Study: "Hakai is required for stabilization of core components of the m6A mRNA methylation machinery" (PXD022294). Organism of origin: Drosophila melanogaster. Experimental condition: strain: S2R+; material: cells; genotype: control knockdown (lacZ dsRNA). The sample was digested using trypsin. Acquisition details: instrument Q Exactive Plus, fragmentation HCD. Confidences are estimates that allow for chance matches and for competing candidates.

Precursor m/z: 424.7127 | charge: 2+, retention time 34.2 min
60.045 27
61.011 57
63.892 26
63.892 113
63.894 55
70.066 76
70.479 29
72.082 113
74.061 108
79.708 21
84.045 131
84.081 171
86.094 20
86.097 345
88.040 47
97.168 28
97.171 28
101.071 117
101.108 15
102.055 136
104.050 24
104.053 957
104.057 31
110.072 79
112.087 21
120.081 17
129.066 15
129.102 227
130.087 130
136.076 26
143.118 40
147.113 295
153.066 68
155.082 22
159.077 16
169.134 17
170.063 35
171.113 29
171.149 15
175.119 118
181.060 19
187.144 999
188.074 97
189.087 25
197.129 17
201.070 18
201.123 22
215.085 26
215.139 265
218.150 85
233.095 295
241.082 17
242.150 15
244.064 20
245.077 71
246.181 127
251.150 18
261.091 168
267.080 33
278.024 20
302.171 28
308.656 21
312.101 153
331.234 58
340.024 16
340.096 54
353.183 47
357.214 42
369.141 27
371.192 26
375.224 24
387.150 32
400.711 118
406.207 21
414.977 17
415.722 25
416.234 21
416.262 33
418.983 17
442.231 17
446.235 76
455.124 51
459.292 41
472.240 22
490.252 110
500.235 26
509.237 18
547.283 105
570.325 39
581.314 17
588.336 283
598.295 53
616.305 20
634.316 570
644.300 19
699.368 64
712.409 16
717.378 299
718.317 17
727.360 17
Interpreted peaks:
147.113,y1
218.150,y2
331.234,y3
459.292,y4
588.336,y5
717.378,y6
261.091,b2
129.102,y1-H2O
130.087,y1-NH3
201.123,y2-NH3
570.325,y5-H2O
699.368,y6-H2O
233.095,a2
353.183,EQL-H2O internal
369.141,EEQ-H2O internal
371.192,EQL internal
387.150,EEQ internal
442.231,EQLA internal
500.235,EEQL internal
84.045,Imm-E-H2O
84.081,Imm-K-NH3
86.097,Imm-L/I
101.071,Imm-Q
101.108,Imm-K
102.055,Imm-E
104.053,Imm-M
ID: MEEQLAK
Assignment confidence: very high
Modifications: none
Molecular formula: C35H61N9O13S
Precursor error: -0.1 ppm
Intensity explained: 46%
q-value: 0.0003
Organism: Drosophila melanogaster
Precursor neutral mass: 847.411 Da